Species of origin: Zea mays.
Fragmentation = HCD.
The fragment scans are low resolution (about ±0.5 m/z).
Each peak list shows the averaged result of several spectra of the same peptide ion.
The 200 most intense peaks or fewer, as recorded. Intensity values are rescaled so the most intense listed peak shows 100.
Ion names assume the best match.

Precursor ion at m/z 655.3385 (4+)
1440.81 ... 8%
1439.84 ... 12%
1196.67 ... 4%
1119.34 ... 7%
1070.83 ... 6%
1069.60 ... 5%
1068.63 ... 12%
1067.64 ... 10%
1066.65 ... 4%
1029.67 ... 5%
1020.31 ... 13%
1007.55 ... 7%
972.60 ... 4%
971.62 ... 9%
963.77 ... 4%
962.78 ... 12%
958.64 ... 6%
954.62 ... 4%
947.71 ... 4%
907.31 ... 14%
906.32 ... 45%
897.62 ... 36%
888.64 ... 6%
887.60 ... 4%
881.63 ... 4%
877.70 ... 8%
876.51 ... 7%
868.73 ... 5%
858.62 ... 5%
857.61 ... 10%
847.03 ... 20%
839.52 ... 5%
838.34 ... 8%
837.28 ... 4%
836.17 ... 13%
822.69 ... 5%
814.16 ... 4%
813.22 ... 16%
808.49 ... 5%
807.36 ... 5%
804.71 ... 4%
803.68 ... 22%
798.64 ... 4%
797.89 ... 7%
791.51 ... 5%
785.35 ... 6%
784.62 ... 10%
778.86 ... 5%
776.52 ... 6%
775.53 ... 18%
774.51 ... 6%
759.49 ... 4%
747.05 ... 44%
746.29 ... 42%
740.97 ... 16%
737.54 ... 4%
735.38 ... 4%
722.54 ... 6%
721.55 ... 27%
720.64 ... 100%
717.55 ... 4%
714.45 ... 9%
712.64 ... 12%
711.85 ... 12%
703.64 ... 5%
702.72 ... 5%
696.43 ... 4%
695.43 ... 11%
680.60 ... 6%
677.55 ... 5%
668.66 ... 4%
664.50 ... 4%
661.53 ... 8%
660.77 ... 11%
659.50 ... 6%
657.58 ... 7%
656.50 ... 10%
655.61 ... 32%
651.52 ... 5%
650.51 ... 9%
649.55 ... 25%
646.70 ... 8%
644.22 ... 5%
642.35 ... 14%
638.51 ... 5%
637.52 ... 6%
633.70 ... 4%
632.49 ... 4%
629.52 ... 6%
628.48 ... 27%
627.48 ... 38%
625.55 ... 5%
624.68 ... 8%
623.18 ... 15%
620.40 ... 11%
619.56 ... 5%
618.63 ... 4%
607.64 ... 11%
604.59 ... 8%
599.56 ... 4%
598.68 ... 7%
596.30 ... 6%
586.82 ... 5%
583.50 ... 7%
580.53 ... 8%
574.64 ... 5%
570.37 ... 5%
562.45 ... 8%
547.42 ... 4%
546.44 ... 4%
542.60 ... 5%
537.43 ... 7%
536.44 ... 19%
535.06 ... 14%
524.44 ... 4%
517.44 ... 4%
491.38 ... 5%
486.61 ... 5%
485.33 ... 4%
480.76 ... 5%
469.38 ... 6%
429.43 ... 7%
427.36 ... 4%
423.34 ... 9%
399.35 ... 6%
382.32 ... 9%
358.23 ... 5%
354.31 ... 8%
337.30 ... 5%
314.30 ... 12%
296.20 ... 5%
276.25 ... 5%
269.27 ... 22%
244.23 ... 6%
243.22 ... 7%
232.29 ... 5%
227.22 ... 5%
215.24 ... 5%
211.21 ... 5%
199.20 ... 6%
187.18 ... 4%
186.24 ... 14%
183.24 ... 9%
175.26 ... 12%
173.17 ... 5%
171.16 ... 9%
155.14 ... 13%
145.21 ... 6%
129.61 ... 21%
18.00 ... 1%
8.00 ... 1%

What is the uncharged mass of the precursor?
The value is 2617.325 Da, the product of (m/z − 1.00728) and 4.

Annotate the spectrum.
175.26 [y1] | 276.25 [y2] | 423.34 [y3] | 536.44 [y4] | 649.55 [y5] | 857.61 [y7] | 971.62 [y8] | 607.64 [y10(2+)] | 1439.84 [y12] | 813.22 [y14(2+)] | 877.70 [y15(2+)] | 906.32 [y16(2+)] | 962.78 [y17(2+)] | 642.35 [y17(3+)] | 1020.31 [y18(2+)] | 1070.83 [y19(2+)] | 714.45 [y19(3+)] | 1119.34 [y20(2+)] | 803.68 [y22(3+)] | 836.17 [y23(3+)] | 211.21 [b2] | 382.32 [b4] | 580.53 [b6] | 695.43 [b7] | 775.53 [y13-H2O(2+)] | 562.45 [b6-H2O] | 183.24 [a2] | 720.64 [y6 or y12(2+)] | 784.62 [y13(2+) or y21(3+)] | 537.43 [y4+i] | 650.51 [y5+i] | 696.43 [b7+i] | 858.62 [y7+i] | 972.60 [y8+i] | 1440.81 [y12+i]

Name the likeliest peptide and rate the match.
LPGNPTDIGEGKPENQNHAIIFTR
Confidence: 99%

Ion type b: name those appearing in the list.
b2, b4, b6 and b7.

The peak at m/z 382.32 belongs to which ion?
Peak m/z 382.32 -> b4: the first 4 residues (LPGN), charge 1+.

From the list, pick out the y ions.
y1, y2, y3, y4, y5, y7, y8, y10, y12, y14, y15, y16, y17, y18, y19, y20, y22 and y23.